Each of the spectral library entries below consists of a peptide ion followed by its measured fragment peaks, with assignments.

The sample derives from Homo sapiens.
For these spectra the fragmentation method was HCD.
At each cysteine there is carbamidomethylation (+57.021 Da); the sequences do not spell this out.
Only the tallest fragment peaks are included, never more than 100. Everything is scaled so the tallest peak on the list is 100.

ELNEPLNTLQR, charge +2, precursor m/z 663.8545
"98.6616","1"
"101.0714","2" imm. Q
"102.0555","10" a1
"110.0716","19"
"120.0812","7"
"124.3363","1"
"129.0656","3"
"129.1024","15"
"129.1107","1"
"130.0864","2"
"131.8011","1"
"133.0440","2"
"136.0754","7"
"138.0664","2"
"139.7789","1"
"143.1189","3"
"147.1126","8"
"158.0918","2" y1-NH3
"166.0607","14"
"169.1330","2"
"173.1280","2"
"175.1191","17" y1
"183.1494","3" internal PL-CO
"185.0546","2"
"197.1280","13"
"199.0712","2"
"201.1231","2"
"211.1438","3" internal PL
"215.1387","30" a2
"216.0971","10" internal NT
"225.1233","8" b2-H2O
"226.0824","9" internal NE-H2O
"226.1202","2"
"228.1337","2" internal LN
"240.1340","2"
"243.1339","7" b2
"244.0927","18" internal NE
"244.1647","2"
"249.0976","2"
"256.9273","2"
"258.1452","2"
"267.1083","7"
"284.1242","3"
"294.1812","3"
"295.1029","13"
"303.1779","5" y2
"303.2125","2"
"310.1762","1"
"325.1869","3" internal PLN
"339.1658","23" b3-H2O
"341.1463","2" internal NEP
"357.1760","13" b3
"412.2417","2" y7-H2O²⁺
"416.2625","3" y3
"421.2502","18" y7²⁺
"427.1360","2"
"428.2112","2"
"431.7095","2"
"451.1831","2"
"455.1316","5"
"486.2134","2" b4
"487.2969","6"
"517.3067","7" y4
"524.7817","3"
"526.1712","2"
"600.3815","3"
"602.2470","2"
"611.2517","2"
"614.3292","3" y5-NH3
"631.3562","18" y5
"641.3235","2"
"649.3199","11"
"654.3167","16"
"671.4174","8"
"712.3358","3"
"724.3433","3"
"744.4385","11" y6
"757.4138","8"
"800.4581","7"
"824.4584","8" y7-NH3
"841.4885","100" y7
"861.4083","3"
"862.4124","6"
"871.4961","9"
"881.8061","2"
"930.7854","2"
"970.5245","9" y8
"1031.5289","11"
"1067.5441","3" y9-NH3
"1084.5795","17" y9
"1160.5757","6"
"1170.5681","3"
Posterior probability: 99%

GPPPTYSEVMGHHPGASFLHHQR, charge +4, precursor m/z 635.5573
"110.0720","21" imm. H
"126.0555","2"
"127.0871","61" a2
"136.0761","4" imm. Y
"155.0819","60" b2
"171.1132","4" internal PT-CO
"175.1196","5" y1
"181.0976","3" internal PT-H2O
"187.0714","2"
"195.1132","3" internal PP
"199.1084","6" internal PT
"235.1200","2" internal HP
"237.1241","3"
"242.1505","4"
"252.1345","11" b3
"275.1252","2" internal HH
"289.1521","3" y4²⁺
"296.1598","2" internal PPT
"303.1772","3" y2
"344.1613","2"
"383.2183","3"
"429.5553","2" y11³⁺
"440.2378","9" y3
"502.7813","8"
"507.2921","2"
"526.7704","2" y9²⁺
"535.9503","25"
"550.2512","4"
"562.2526","2"
"570.2519","2"
"572.7738","3" y20⁴⁺
"575.3004","39" y10²⁺
"577.2963","9" y4
"597.0405","13" y21⁴⁺
"597.2894","19" y21⁴⁺ 13C
"597.5405","21" y21⁴⁺ 13C2
"604.7805","10"
"610.2736","2"
"618.7780","17"
"621.3018","2" y22⁴⁺
"621.5541","4" y22⁴⁺ 13C
"621.8040","4" y22⁴⁺ 13C2
"631.8040","2"
"642.9741","3" y17³⁺
"643.3135","4" internal PPPTYS
"643.6558","3"
"643.8284","11" y11²⁺
"646.3292","2"
"677.3123","2" internal PTYSEV
"690.3782","3" y5
"697.3345","3" y18³⁺
"710.3660","2"
"712.3580","2" y12²⁺
"731.0135","4" y19³⁺
"740.8719","5" y13²⁺
"741.3699","6" y13²⁺ 13C
"754.4602","4"
"754.8969","6"
"755.3819","3"
"757.3635","4"
"763.3659","32" y20³⁺
"765.4300","6"
"775.3713","2"
"778.3343","2"
"789.7138","5"
"790.0456","9"
"795.7178","100" y21³⁺
"803.4229","16"
"806.3919","8" y14²⁺
"830.4363","2"
"837.4453","3" y6
"855.9258","5" y15²⁺
"905.4137","4"
"920.4449","3" y16²⁺
"924.4871","4" y7
"925.4714","2"
"941.3920","2"
"959.4773","2"
"962.4255","3"
"963.9639","9" y17²⁺
"964.4622","14" y17²⁺ 13C
"974.4468","2"
"995.5209","2" y8
"1002.4404","3"
"1004.5614","4"
"1030.5172","8"
"1042.4609","2"
"1045.4957","10" y18²⁺
"1045.9952","14" y18²⁺ 13C
"1052.5458","5" y9
"1071.4872","4"
"1087.5116","2" y19-NH3²⁺
"1096.0137","9" y19²⁺
"1099.4904","16"
"1132.5597","2" y10-NH3
"1139.5050","3"
"1144.5532","4" y20²⁺
"1149.5935","46" y10
"1236.5479","6"
"1286.6611","3" y11
Posterior probability: 99%

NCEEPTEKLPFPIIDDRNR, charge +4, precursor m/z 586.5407
"102.0553","18" imm. E
"110.0715","12"
"112.0869","5" imm. R-NH3
"114.0551","13"
"115.0505","10"
"116.0170","4"
"120.0809","39" imm. F
"129.1021","90"
"130.0869","10"
"132.0766","32"
"133.0426","9" imm. C(cam)
"136.0755","30"
"143.1177","5"
"147.1125","17"
"167.0449","8"
"171.1123","14"
"175.1187","20" y1
"181.0967","10"
"183.0759","18"
"183.1485","24"
"197.1647","5"
"199.1073","11"
"199.1805","9"
"201.1227","8"
"211.1439","16"
"213.0869","10"
"217.1332","31"
"223.1347","18" y3²⁺
"226.1176","13"
"228.1332","3"
"231.0968","10"
"240.0972","85"
"240.1335","18"
"241.0809","6"
"242.1491","5"
"245.1280","15"
"258.0539","5" b2-NH3
"258.1436","7"
"260.1965","18"
"262.0853","6"
"272.1299","7"
"275.0795","18" b2
"279.0603","5"
"280.6478","25" y4²⁺
"286.1024","30"
"289.1609","8" y2
"290.0802","7"
"296.0867","5"
"310.1386","15" internal EPT-H2O
"328.0591","13"
"328.1486","10" internal EPT
"331.1603","5"
"357.1753","15"
"359.1541","11"
"385.1706","36"
"404.1228","5" b3
"416.2858","16"
"428.2356","7" y3-NH3
"430.1901","5"
"439.2513","9" internal PIID
"445.2628","16" y3
"456.2058","13"
"456.2507","9"
"491.2592","10" y8-NH3²⁺
"499.7713","85" y8²⁺
"529.2605","8"
"531.3134","8"
"543.2632","8" y4-NH3
"551.3151","8"
"554.2823","5" internal PIIDD
"560.2850","11" y4
"569.3279","10" internal PTEKL
"572.3161","5"
"573.3072","20" y9²⁺
"604.6661","11"
"613.3207","8" y10-NH3²⁺
"618.3428","29"
"621.8311","100" y10²⁺
"641.3351","10"
"646.3532","5"
"647.3512","6"
"669.8652","6" y11-NH3²⁺
"678.3723","31" y11²⁺
"680.3599","5"
"691.3654","6"
"717.4135","26"
"742.4211","12" y12²⁺
"771.3668","10" y6-NH3
"788.4495","62"
"797.9205","8"
"798.4243","9" y13-NH3²⁺
"806.9393","8" y13²⁺
"807.4499","9"
"857.4631","7" y14²⁺
"862.4543","7"
"884.4562","5" y7-NH3
"905.9925","8" y15²⁺
"962.5135","6"
"980.5247","5" y8-H2O
"981.5167","13" y8-NH3
Posterior probability: 99%